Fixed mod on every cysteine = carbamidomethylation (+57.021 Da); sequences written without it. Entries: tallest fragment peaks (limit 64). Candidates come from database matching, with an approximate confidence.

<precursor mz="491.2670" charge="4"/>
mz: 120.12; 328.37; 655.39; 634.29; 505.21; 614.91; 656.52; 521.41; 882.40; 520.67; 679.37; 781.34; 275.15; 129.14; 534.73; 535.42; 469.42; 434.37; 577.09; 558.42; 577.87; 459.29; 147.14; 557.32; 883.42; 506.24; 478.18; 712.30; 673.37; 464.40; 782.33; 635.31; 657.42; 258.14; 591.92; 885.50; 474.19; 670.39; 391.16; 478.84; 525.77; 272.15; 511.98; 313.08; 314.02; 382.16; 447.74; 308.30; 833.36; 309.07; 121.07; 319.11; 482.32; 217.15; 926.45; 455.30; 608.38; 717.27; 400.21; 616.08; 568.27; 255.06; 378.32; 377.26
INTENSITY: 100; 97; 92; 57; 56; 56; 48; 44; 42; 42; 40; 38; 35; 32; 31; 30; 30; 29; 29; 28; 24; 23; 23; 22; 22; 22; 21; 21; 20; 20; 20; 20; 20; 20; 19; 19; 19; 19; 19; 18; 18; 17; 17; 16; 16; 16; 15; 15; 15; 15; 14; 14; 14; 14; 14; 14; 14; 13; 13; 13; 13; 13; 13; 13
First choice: DRPKEESLLLFEAMRK
Confidence in the match: very high
Modified residues: none
Elemental formula: C86H144N24O26S
Error: -0.8 ppm
Matched intensity: 29%
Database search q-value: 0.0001
Protein: Glutamine--tRNA ligase (Qars1, Q8BML9)
Protein positions: 377-392
Residues whose order the peaks leave open: D1-R2, P3-E6, S7-L8, A13-R15
Peak assignments: 147.14 (y1), 505.21 (y4), 634.29 (y5), 781.34 (y6), 391.16 (y6²⁺), 447.74 (y7²⁺), 272.15 (b2), 378.32 (b6²⁺), 478.18 (b8²⁺), 534.73 (b9²⁺), 129.14 (y1-H2O), 255.06 (b2-NH3), 120.12 (imm F), 506.24 (y4+i), 635.31 (y5+i), 782.33 (y6+i)

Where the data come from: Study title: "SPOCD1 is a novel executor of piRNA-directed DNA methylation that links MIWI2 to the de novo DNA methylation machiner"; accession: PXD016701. Sample origin: Mus musculus. The study asks how the piRNA-guided protein MIWI2 directs de novo DNA methylation of young transposable elements in male foetal germ cells. Anti-HA affinity purifications from foetal testes of mice carrying HA-tagged SPOCD1 were compared with the same purification from wild-type testes to find SPOCD1-associated proteins, with lysates treated with benzonase. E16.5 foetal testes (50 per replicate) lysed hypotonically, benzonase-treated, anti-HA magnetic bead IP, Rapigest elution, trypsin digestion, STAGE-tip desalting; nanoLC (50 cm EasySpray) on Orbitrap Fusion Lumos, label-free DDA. Digested with trypsin. The mass spectrometer used was Orbitrap Fusion Lumos, with HCD as the fragmentation method. Expect fragment mass errors of up to 0.5 m/z.